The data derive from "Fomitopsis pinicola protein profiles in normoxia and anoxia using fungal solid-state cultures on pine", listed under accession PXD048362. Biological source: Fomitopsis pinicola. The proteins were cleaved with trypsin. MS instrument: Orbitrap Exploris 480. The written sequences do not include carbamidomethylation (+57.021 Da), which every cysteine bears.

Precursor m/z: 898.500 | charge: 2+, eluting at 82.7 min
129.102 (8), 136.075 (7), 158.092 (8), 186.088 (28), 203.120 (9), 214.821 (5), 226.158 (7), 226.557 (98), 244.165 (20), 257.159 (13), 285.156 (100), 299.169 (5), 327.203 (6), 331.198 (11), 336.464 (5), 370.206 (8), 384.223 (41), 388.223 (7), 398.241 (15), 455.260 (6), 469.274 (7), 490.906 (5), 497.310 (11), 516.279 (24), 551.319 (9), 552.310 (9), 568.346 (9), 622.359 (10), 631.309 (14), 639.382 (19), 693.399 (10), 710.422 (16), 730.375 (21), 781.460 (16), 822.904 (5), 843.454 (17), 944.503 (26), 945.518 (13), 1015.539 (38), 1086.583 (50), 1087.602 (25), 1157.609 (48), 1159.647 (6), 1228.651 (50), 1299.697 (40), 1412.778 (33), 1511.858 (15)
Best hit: NAVVLAAAAATLVDQGSPK
ID confidence: confident, 99%
Modifications: none | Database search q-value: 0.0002 | Source protein: Ketoreductase domain-containing protein (FOMPIDRAFT_67625, S8G615) | Observed mass: 1794.985 Da
Peak labels: 244.165 [y2]; 331.198 [y3]; 388.223 [y4]; 516.279 [y5]; 631.309 [y6]; 730.375 [y7]; 843.454 [y8]; 944.503 [y9]; 1015.539 [y10]; 1086.583 [y11]; 1157.609 [y12]; 1228.651 [y13]; 1299.697 [y14]; 1412.778 [y15]; 1511.858 [y16]; 186.088 [b2]; 285.156 [b3]; 384.223 [b4]; 497.310 [b5]; 568.346 [b6]; 639.382 [b7]; 710.422 [b8]; 781.460 [b9]; 129.102 [y1-H2O]; 226.158 [y2-H2O]; 370.206 [y4-H2O]; 551.319 [b6-NH3]; 622.359 [b7-NH3]; 693.399 [b8-NH3]; 158.092 [a2]; 257.159 [a3]; 327.203 [int. LAAA]